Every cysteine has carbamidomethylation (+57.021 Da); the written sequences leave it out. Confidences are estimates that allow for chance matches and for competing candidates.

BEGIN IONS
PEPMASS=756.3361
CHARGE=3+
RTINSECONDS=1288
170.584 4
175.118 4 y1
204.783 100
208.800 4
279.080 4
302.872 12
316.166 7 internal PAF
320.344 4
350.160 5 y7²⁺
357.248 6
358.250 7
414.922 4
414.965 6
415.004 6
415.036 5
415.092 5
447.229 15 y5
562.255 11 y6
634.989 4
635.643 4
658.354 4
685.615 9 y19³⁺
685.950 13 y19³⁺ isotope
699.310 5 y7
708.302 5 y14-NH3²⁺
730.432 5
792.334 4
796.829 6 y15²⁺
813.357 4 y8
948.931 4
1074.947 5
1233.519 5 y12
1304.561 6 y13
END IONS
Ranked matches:
1. VIPAFM(+15.99)CQAGDFTNHN(+0.98)GTGGR	0.90
Mods: oxidation on M6 and deamidation on N16
Theoretical neutral mass: 2265.9895 Da
Mass error: -1.4 ppm
Neutral mass: 2265.986 Da
Order taken from the database: V1-I2, P3-M6, C7-Q8, G10-T13, G17-G20

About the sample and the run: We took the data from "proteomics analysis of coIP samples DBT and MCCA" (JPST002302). Sample source (organism): Mus musculus. Sample conditions: treatment: anti-MCCA antibody pull-down. Proteolysis was carried out with trypsin. Acquisition details: instrument Q Exactive, fragmentation HCD.